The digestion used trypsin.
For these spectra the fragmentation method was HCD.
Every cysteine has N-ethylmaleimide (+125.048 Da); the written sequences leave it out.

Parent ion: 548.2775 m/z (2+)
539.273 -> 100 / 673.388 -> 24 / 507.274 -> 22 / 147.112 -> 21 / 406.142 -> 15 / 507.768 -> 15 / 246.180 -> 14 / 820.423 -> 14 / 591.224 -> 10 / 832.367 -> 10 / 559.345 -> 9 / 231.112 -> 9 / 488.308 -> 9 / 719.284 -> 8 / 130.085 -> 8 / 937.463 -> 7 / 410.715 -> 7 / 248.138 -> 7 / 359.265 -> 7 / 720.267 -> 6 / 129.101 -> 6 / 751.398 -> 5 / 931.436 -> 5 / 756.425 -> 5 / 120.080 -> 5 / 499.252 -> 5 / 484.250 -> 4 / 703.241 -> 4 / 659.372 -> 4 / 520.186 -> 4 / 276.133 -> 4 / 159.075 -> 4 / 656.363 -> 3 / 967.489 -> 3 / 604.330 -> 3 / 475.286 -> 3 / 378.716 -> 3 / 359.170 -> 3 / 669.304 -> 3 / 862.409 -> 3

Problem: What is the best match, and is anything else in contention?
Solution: QFM[+15.9949]NAEIVK
Estimated probability: 0.99
Close rivals: n/a

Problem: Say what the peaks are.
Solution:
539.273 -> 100 precursor-H2O++ / 673.388 -> 24 y6 / 507.274 -> 22 unknown / 147.112 -> 21 y1 / 406.142 -> 15 b3-NH3 / 507.768 -> 15 unknown / 246.180 -> 14 y2 / 820.423 -> 14 y7 / 591.224 -> 10 b5-NH3 / 832.367 -> 10 b7-H2O / 559.345 -> 9 y5 / 231.112 -> 9 unknown / 488.308 -> 9 y4 / 719.284 -> 8 b6-H2O / 130.085 -> 8 y1-NH3 / 937.463 -> 7 unknown / 410.715 -> 7 y7++ / 248.138 -> 7 a2 / 359.265 -> 7 y3 / 720.267 -> 6 b6-NH3 / 129.101 -> 6 y1-H2O / 751.398 -> 5 unknown / 931.436 -> 5 b8-H2O / 756.425 -> 5 y7-CH4SO / 120.080 -> 5 imm(F) / 499.252 -> 5 unknown / 484.250 -> 4 y8++ / 703.241 -> 4 unknown / 659.372 -> 4 unknown / 520.186 -> 4 b4-NH3 / 276.133 -> 4 b2 / 159.075 -> 4 unknown / 656.363 -> 3 y6-NH3 / 967.489 -> 3 y8 / 604.330 -> 3 unknown / 475.286 -> 3 unknown / 378.716 -> 3 y7-CH4SO++ / 359.170 -> 3 b3-CH4SO / 669.304 -> 3 unknown / 862.409 -> 3 unknown

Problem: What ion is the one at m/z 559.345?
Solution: Peak at m/z 559.345, assigned y5: the last 5 residues (AEIVK), charge 1+.

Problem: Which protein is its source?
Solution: Heat shock protein 70 family (Rt10032_c21g6535, A0A511KQ69, Rhodotorula toruloides), residues 86 to 94; it is shared, with other genes numbering 2.